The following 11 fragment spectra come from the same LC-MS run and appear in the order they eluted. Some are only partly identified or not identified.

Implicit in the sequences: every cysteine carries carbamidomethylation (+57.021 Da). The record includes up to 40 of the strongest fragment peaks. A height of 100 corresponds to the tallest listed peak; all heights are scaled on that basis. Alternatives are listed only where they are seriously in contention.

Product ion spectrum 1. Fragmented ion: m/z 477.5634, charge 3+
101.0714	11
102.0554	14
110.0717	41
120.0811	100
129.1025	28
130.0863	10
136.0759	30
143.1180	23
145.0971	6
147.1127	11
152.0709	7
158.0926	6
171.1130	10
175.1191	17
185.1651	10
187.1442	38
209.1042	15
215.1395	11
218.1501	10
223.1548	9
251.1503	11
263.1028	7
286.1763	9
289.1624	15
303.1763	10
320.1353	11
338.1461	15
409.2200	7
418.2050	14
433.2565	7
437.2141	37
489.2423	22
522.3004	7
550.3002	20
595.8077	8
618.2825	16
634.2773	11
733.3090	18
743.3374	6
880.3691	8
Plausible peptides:
- HAEVIFDEAENR with an M+1 precursor (99%)
Share of listed intensity explained: 58%
Precursor neutral mass: 1429.668 Da (M+1 peak)
Fragment matches: 102.0554 [immonium E], 110.0717 [immonium H], 120.0811 [immonium F], 158.0926 [y1-NH3], 175.1191 [y1], 209.1042 [b2], 263.1028 [int. FD], 289.1624 [y2], 320.1353 [b3-H2O], 338.1461 [b3], 409.2200 [a4], 418.2050 [y3], 437.2141 [b4], 489.2423 [y4], 522.3004 [a5], 550.3002 [b5], 618.2825 [y5], 733.3090 [y6]

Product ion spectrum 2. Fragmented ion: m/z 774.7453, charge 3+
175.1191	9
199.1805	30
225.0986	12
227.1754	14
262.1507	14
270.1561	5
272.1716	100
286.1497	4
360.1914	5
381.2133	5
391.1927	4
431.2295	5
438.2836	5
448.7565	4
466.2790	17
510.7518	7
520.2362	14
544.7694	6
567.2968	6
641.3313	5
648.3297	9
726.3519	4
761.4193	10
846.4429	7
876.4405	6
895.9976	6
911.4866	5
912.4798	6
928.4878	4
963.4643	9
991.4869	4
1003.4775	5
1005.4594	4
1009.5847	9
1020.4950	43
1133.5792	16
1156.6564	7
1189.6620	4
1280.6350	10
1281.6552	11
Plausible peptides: unknown
Precursor neutral mass: 2321.214 Da

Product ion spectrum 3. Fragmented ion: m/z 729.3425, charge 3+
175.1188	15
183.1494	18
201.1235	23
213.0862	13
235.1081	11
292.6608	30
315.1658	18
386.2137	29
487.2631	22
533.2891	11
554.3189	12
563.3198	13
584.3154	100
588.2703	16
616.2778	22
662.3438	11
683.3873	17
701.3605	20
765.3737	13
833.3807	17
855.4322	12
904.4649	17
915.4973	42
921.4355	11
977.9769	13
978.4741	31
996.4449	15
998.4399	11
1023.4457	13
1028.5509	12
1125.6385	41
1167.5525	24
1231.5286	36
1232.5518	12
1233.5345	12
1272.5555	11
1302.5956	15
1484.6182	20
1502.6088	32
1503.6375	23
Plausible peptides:
- ETFEYIRDFEGDVPGASPR with an M+1 precursor (90%)
Share of listed intensity explained: 30%
Precursor neutral mass: 2185.006 Da (M+1 peak)
Fragment matches: 175.1188 [y1], 213.0862 [b2-H2O], 292.6608 [y6(2+)], 487.2631 [y5], 584.3154 [y6], 683.3873 [y7], 855.4322 [y9], 977.9769 [y17(2+)], 978.4741 [y17(2+)+i]

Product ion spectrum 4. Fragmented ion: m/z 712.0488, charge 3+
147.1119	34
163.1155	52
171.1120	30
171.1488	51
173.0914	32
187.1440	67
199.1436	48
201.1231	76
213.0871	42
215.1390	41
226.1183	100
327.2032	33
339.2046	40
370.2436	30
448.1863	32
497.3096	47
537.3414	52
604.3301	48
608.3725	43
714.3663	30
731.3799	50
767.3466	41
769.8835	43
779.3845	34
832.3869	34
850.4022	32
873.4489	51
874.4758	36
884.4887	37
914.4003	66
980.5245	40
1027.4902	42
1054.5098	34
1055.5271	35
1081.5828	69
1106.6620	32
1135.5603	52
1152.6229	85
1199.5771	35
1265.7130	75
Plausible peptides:
- VVAGIGVPQITAIM(+15.99)GAYEEAK with an M+1 precursor (90%)
Share of listed intensity explained: 34%
Precursor neutral mass: 2133.125 Da (M+1 peak)
Fragment matches: 147.1119 [y1], 171.1488 [a2], 199.1436 [b2], 201.1231 [y2-NH3], 327.2032 [b4], 339.2046 [int. PQI], 497.3096 [b6], 767.3466 [y7], 850.4022 [y8-CH4SO], 914.4003 [y8], 1027.4902 [y9], 1106.6620 [b12], 1135.5603 [y11-CH4SO], 1199.5771 [y11]

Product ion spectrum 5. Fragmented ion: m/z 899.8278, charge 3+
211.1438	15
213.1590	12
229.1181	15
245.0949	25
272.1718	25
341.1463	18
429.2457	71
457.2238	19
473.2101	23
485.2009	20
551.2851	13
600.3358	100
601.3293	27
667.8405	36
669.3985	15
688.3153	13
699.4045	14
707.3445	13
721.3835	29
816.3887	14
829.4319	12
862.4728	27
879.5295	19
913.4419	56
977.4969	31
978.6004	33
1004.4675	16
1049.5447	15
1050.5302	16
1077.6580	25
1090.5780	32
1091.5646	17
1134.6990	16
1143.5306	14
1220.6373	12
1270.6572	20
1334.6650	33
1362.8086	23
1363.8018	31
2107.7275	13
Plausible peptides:
- IKQLDAPIVVGLDPM(+15.99)LDYVPDQIK with an M+1 precursor (80%)
- IKQLDAPIVVGLDP(+15.99)MLDYVPDQIK with an M+1 precursor (10%)
Localization is not certain.
Precursor neutral mass: 2696.462 Da (M+1 peak)
Fragment matches (top candidate): 211.1438 [int. PI], 213.1590 [int. IV], 229.1181 [int. LD], 245.0949 [int. PM(+15.99)], 341.1463 [int. PDQ], 473.2101 [int. LDPM(+15.99)], 600.3358 [y5], 667.8405 [y11(2+)], 669.3985 [b6], 699.4045 [y6], 862.4728 [y7], 879.5295 [b8], 977.4969 [y8], 978.6004 [b9], 1077.6580 [b10], 1090.5780 [y9], 1134.6990 [b11], 1334.6650 [y11], 1362.8086 [b13], 1363.8018 [b13+i]

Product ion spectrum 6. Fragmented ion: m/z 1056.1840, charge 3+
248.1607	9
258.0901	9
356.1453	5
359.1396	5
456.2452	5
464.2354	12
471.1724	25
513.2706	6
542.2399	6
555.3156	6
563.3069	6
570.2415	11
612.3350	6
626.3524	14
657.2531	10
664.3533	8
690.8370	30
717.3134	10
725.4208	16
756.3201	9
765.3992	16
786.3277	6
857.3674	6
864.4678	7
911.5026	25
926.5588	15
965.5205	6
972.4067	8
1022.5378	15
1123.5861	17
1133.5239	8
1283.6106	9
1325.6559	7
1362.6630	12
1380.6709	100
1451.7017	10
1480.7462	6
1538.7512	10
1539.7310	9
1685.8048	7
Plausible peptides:
- VLGDGIAVWPEEDVFSAPCTGTVTTVTDTK with an M+1 precursor (99%)
Share of listed intensity explained: 80%
Precursor neutral mass: 3165.530 Da (M+1 peak)
Fragment matches: 248.1607 [y2], 258.0901 [int. PC], 356.1453 [int. PEE], 359.1396 [int. PCT], 464.2354 [y4], 471.1724 [int. PEED], 555.3156 [b6], 563.3069 [y5], 570.2415 [int. PEEDV], 626.3524 [b7], 664.3533 [y6], 690.8370 [y13(2+)], 717.3134 [int. PEEDVF], 725.4208 [b8], 765.3992 [y7], 864.4678 [y8], 911.5026 [b9], 965.5205 [y9], 1022.5378 [y10], 1123.5861 [y11], 1283.6106 [y12], 1362.6630 [y25(2+)], 1380.6709 [y13], 1451.7017 [y14], 1480.7462 [b14], 1538.7512 [y15], 1685.8048 [y16]

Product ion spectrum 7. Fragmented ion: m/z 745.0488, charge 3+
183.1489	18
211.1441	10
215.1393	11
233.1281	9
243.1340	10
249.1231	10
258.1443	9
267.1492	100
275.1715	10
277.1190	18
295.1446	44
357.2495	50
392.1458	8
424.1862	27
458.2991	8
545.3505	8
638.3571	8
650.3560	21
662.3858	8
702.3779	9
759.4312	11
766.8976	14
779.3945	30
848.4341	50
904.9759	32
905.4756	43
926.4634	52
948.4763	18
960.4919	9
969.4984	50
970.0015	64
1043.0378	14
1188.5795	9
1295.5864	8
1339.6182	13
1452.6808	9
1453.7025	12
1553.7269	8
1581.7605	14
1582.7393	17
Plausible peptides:
- FFEIYEEVVREEGFTPIK with an M+1 precursor (99%)
Share of listed intensity explained: 70%
Precursor neutral mass: 2232.125 Da (M+1 peak)
Fragment matches: 183.1489 [int. PI-CO], 211.1441 [int. PI], 215.1393 [int. EI-CO], 243.1340 [int. EI], 249.1231 [int. FT], 267.1492 [a2], 277.1190 [int. FE], 295.1446 [b2], 357.2495 [y3], 424.1862 [b3], 458.2991 [y4], 662.3858 [y6], 702.3779 [y12(2+)], 766.8976 [y13(2+)], 848.4341 [y14(2+)], 904.9759 [y15(2+)], 905.4756 [y15(2+)+i], 960.4919 [y16-H2O(2+)], 969.4984 [y16(2+)], 970.0015 [y16(2+)+i], 1043.0378 [y17(2+)], 1553.7269 [b12-NH3]

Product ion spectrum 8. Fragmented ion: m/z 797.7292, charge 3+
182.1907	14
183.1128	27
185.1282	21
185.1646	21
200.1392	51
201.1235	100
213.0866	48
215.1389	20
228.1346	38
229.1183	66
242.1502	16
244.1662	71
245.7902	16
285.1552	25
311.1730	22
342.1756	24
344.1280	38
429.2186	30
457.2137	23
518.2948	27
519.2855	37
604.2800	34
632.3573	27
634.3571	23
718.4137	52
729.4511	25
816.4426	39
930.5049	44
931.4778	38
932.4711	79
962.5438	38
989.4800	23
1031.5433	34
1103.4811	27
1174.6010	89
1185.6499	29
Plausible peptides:
- NLGGIEEM(+15.99)NEIPDMIFIVDPK with an M+1 precursor (90%)
Share of listed intensity explained: 38%
Precursor neutral mass: 2390.166 Da (M+1 peak)
Fragment matches: 200.1392 [a2], 228.1346 [b2], 244.1662 [y2], 285.1552 [b3], 342.1756 [b4], 344.1280 [int. PDM], 457.2137 [int. IPDM], 604.2800 [int. PDMIF], 718.4137 [y6], 962.5438 [y8], 1103.4811 [b10], 1174.6010 [y10]

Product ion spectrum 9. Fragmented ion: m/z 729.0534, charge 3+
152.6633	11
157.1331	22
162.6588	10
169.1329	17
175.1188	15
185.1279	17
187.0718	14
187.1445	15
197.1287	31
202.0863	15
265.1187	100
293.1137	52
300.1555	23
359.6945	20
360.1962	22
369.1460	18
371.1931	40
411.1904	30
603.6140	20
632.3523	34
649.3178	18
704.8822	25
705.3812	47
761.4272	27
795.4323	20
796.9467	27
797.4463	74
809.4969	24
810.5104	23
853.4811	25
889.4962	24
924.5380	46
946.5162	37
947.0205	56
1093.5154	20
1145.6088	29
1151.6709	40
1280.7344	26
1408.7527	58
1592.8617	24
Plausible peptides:
- YEGELAIEQNLDKFFIVR with an M+1 precursor (99%)
Share of listed intensity explained: 66%
Precursor neutral mass: 2184.138 Da (M+1 peak)
Fragment matches: 157.1331 [int. LA-CO], 175.1188 [y1], 185.1279 [int. LA], 187.0718 [int. EG], 265.1187 [a2], 293.1137 [b2], 300.1555 [int. GEL], 371.1931 [int. IEQ], 704.8822 [y11(2+)], 705.3812 [y11(2+)+i], 761.4272 [y12(2+)], 796.9467 [y13(2+)], 797.4463 [y13(2+)+i], 809.4969 [y6], 853.4811 [y14(2+)], 924.5380 [y7], 946.5162 [y16(2+)], 947.0205 [y16(2+)+i], 1151.6709 [y9], 1408.7527 [y11], 1592.8617 [y13]

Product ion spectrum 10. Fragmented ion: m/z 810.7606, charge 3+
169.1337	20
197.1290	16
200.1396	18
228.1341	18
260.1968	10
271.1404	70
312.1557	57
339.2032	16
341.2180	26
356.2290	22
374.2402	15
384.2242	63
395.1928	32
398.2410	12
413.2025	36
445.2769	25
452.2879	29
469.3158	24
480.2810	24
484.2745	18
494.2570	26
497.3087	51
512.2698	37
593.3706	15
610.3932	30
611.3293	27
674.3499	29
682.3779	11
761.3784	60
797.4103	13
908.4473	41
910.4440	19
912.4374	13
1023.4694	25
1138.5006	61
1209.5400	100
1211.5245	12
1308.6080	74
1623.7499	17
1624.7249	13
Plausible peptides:
- GVNLLIPVDTVVADDFSNDANIK with an M+1 precursor (99%)
Share of listed intensity explained: 82%
Precursor neutral mass: 2429.260 Da (M+1 peak)
Fragment matches: 169.1337 [int. PV-CO], 197.1290 [int. PV], 200.1396 [int. NL-CO], 228.1341 [int. NL], 260.1968 [y2], 271.1404 [b3], 312.1557 [int. PVD], 341.2180 [int. NLL], 356.2290 [y3-H2O], 374.2402 [y3], 384.2242 [b4], 413.2025 [int. PVDT], 445.2769 [y4], 469.3158 [a5], 480.2810 [b5-NH3], 497.3087 [b5], 512.2698 [int. PVDTV], 593.3706 [b6-NH3], 610.3932 [b6], 674.3499 [y6], 761.3784 [y7], 908.4473 [y8], 910.4440 [y17(2+)], 1023.4694 [y9], 1138.5006 [y10], 1209.5400 [y11], 1308.6080 [y12], 1623.7499 [y15]

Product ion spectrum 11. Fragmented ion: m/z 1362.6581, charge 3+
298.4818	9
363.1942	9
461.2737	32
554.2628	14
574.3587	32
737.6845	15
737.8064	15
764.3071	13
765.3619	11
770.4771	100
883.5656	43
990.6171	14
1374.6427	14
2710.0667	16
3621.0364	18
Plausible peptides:
- EASGNLSQVADALYLTDGELDM(+15.99)YSGNDDQILPVLSLGGK with an M+1 precursor (40%)
- EASGNLSQVADALYLTDGELDM(+15.99)YSGN(+0.98)DDQILPVLSLGGK (10%)
- none of these (50%)
The extra dalton could be deamidation or an isotope peak.
Precursor neutral mass: 4084.952 Da (M+1 peak)
Fragment matches (top candidate): 461.2737 [y5], 554.2628 [b6-H2O], 574.3587 [y6], 770.4771 [y8], 883.5656 [y9]

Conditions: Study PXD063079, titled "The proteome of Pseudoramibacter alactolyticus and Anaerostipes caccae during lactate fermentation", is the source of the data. The study's record names Anaerostipes caccae and Pseudoramibacter alactolyticus. Proteolysis: trypsin. Fragmentation was carried out by HCD, with Q Exactive as the instrument.